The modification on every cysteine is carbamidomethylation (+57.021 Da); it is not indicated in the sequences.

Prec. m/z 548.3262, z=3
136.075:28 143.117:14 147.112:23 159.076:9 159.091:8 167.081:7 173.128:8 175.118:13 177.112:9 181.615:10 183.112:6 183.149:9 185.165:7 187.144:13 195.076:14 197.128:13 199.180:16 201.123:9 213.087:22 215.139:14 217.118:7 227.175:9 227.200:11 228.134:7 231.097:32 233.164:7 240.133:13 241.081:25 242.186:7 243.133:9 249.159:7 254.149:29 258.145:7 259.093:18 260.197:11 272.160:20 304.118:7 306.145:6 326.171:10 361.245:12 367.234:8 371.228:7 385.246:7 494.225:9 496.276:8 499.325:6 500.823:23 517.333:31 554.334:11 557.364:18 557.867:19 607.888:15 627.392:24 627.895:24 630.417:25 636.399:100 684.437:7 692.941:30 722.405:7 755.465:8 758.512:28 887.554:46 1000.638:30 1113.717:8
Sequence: EEIGTLLEKIGVTLK
Conf.: very high, 99%
Also possible: n/a
Modifications: none; Elemental formula: C74H131N17O24; Monoisotopic mass: 1641.9553 Da; Precursor mass error: +0.9 ppm; Intensity explained: 74%; Protein match: Eukaryotic translation elongation factor 2 (eEF2, P13060); Protein positions: 296-310; Neutral mass: 1641.957 Da
Fragment assignments: 147.112 y1, 159.076 internal-GT, 173.128 internal-VT-28, 183.112 internal-VT-18, 187.144 internal-TL-28, 197.128 internal-TL-18, 199.180 internal-LL-28, 201.123 internal-VT, 215.139 internal-TL, 227.175 internal-LL, 231.097 a2, 240.133 internal-EK-18, 241.081 b2-18, 242.186 y2-18, 243.133 internal-EI, 254.149 internal-IGT-18, 258.145 internal-EK, 259.093 b2, 260.197 y2, 272.160 internal-IGT, 361.245 y3, 371.228 internal-LEK, 385.246 internal-IGTL, 499.325 y5-18, 500.823 y9^2, 517.333 y5, 557.364 y10^2, 557.867 y10^2 13C, 607.888 y11^2, 627.392 y12-18^2, 627.895 y12-18^2 13C, 630.417 y6, 636.399 y12^2, 692.941 y13^2, 758.512 y7, 887.554 y8, 1000.638 y9, 1113.717 y10

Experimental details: Species sampled: Drosophila melanogaster. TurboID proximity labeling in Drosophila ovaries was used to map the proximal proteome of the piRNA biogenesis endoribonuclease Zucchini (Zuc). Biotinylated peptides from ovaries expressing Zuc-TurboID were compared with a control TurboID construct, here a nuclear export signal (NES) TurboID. Sample details: material: ovary; genotype: transgenic Zucchini-TurboID; treatment: bait: Zucchini-TurboID; extract: streptavidin-enriched biotinylated peptides. Digestion was done with trypsin. Acquired on Orbitrap Eclipse with HCD.